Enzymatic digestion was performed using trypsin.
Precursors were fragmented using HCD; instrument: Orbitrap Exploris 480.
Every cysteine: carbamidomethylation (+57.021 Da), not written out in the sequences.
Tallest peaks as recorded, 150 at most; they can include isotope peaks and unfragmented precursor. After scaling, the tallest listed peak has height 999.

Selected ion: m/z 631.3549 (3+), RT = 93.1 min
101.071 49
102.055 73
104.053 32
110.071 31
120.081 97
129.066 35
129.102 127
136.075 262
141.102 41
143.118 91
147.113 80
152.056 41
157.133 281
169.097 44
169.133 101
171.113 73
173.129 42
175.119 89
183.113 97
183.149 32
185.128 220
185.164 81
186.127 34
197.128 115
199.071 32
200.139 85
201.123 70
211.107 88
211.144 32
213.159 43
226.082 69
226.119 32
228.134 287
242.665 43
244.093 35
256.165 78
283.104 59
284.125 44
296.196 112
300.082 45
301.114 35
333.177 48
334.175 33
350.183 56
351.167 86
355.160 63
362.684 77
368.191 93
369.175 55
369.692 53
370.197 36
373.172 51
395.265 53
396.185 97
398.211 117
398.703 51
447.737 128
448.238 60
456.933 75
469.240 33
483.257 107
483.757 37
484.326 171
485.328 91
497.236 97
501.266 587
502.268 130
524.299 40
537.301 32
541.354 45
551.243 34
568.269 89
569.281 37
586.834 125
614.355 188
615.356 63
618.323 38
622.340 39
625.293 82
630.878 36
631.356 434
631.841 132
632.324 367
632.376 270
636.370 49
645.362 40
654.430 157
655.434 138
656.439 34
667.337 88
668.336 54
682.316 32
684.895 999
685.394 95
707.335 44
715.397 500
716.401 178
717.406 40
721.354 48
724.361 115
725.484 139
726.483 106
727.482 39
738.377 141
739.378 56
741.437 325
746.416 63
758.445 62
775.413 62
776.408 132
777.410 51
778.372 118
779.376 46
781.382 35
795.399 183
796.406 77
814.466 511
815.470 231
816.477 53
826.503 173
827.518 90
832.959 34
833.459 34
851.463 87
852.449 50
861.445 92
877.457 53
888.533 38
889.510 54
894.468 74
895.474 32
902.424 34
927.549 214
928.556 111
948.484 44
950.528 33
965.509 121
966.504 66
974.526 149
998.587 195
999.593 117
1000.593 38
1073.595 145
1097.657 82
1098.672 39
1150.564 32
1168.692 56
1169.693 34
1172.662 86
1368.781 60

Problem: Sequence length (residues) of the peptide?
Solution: 19 residues long.

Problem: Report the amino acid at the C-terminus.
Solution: K = lysine.

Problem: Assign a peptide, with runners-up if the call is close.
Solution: INPADNVAVAIVTLPAGEK (almost certain)

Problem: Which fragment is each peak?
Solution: y5 501.266 | y8 814.466 | y7 715.397 | prec^3 631.356 | b2 228.134 | y8+i 815.470 | y9 927.549 | y10 998.587 | y6 614.355 | b8 795.399 | y7+i 716.401 | y5+i 502.268 | y1-H2O 129.102 | b10 965.509 | b8-NH3 778.372 | y10+i 999.593 | b7 724.361 | y9+i 928.556 | y5-H2O 483.257 | internal PADNV 497.236 | internal PADNVA 568.269 | b2-NH3 211.107 | a2 200.139 | b6 625.293 | y11 1097.657 | y1 147.113 | b8+i 796.406 | b9 894.468 | imm E 102.055 | b10+i 966.504 | y6+i 615.356 | internal PAGE 355.160 | y12 1168.692 | y8+2i 816.477 | y3 333.177 | b8-NH3+i 779.376 | b10-NH3 948.484 | b7-NH3 707.335 | internal PAD 284.125 | y7+2i 717.406 | y10+2i 1000.593 | internal ADN 301.114 | y17^2 832.959 | y12+i 1169.693 | y17^2+i 833.459 | b9+i 895.474 | internal PAG 226.119

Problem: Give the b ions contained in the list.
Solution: b2, b6, b7, b8, b9 and b10.

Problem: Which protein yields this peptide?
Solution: SAF domain protein (HMPREF2531_02802, A0A139LAQ7, Bacteroides intestinalis), residues 19 to 37 (shared; other genes: 4).